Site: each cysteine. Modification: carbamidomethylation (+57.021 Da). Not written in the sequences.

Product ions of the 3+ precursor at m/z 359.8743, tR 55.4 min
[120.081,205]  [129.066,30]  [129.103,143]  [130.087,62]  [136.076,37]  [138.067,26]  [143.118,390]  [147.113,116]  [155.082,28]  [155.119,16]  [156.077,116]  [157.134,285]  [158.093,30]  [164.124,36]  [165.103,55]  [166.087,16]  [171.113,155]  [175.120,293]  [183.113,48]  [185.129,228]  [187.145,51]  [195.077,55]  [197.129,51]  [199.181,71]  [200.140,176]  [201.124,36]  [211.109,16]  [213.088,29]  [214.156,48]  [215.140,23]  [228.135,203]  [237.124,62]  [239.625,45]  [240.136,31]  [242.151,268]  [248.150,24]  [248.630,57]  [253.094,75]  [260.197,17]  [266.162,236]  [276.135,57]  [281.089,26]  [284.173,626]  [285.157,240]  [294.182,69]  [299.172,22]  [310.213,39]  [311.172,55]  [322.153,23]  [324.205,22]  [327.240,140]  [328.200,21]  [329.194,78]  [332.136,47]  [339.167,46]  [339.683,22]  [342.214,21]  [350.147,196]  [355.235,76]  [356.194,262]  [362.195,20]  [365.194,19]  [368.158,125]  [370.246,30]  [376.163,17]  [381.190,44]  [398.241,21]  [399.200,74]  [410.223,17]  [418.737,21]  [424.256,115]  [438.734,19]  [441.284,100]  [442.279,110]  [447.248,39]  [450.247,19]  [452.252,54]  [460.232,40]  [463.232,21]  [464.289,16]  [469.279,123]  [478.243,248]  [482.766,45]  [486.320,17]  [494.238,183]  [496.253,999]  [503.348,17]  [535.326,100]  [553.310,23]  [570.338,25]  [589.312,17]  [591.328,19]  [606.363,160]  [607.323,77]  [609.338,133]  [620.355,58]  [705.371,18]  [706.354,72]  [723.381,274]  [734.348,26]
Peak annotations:
175.120 y1
609.338 y5
418.737 y7(2+)
447.248 y8(2+)
185.129 b2
242.151 b3
356.194 b4
469.279 b5
158.093 y1-NH3
328.200 y3-NH3
441.284 y4-NH3
591.328 y5-H2O
410.223 y7-NH3(2+)
438.734 y8-NH3(2+)
339.167 b4-NH3
452.252 b5-NH3
157.134 a2
214.156 a3
285.157 int(IGN)
398.241 int(IGNI)
Rank 1: AIGNIELGIR, carrying a sodium ion in place of a proton (+21.982 Da) at an undetermined site
Confidence: 75%
Other candidates: AIGNILEGIR and a sodium ion in place of a proton (+21.982 Da), position not fixed by the fragments [15%]
Observed mass: 1076.601 Da

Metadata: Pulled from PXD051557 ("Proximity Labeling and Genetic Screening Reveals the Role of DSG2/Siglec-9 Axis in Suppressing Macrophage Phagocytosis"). Sample species: Homo sapiens. Digestion protease: trypsin. Peptides were fragmented with HCD and the spectra were recorded on Q Exactive.